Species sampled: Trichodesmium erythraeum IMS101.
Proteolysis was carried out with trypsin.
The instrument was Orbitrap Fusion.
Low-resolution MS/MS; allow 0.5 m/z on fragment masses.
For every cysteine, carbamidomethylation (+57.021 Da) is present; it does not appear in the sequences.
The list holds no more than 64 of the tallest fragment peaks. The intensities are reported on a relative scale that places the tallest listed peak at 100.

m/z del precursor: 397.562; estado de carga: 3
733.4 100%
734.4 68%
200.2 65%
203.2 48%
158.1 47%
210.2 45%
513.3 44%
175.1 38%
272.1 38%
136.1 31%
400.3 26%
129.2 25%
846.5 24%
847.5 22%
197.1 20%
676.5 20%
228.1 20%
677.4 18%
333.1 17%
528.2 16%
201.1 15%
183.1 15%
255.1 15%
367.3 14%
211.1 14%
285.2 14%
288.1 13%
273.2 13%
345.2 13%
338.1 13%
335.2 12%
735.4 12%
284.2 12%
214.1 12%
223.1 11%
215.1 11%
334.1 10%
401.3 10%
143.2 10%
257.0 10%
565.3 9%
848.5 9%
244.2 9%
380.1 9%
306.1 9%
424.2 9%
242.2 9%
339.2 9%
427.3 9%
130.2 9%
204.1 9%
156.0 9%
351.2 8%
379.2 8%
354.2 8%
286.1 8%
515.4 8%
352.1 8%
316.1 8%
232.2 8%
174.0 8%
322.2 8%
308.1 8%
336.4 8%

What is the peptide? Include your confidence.
MVNLGYLKPR, firm, 99%

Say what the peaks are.
- Imm-Y, 136.1
- y(1)-NH3, 158.1
- y(1), 175.1
- a(2), 203.2
- y(2)-NH3, 255.1
- y(2), 272.1
- b(3), 345.2
- y(6)++, 367.3
- y(3), 400.3
- y(3) M+1, 401.3
- y(4), 513.3
- y(5), 676.5
- y(6), 733.4
- y(7), 846.5

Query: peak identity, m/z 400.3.
m/z 400.3 is due to y(3), that is, the last 3 residues (KPR), charge 1+.

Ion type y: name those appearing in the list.
y1, y2, y3, y4, y5, y6 and y7.

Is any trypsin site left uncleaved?
Missed sites: 0.